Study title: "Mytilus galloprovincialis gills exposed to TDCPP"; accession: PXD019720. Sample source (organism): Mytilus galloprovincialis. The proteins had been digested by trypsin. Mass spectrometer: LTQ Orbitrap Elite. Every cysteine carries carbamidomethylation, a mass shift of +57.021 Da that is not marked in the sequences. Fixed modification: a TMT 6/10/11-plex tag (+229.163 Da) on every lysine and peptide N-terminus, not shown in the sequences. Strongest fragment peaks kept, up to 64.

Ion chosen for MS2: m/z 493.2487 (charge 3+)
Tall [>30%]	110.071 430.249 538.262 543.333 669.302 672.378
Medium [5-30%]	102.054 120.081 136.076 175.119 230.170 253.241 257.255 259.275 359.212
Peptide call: EALEHMYAER 99%
Mods: only the fixed ones; Precursor error: +0.6 ppm; Share of listed intensity explained: 86%; Cleavages seen: 7 of 9; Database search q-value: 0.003; From protein: Adenosine deaminase (MGAL_10B079906, A0A8B6FHJ8); Neutral mass: 1476.724 Da
Explained peaks: 175.119 (y1 +R), 538.262 (y4 +YAE), 669.302 (y5 +M), 359.212 (b1 +E), 430.249 (b2 +A), 543.333 (b3 +L), 672.378 (b4 +E), 102.054 (immonium E), 110.071 (immonium H), 136.076 (immonium Y), 230.170 (whole tag)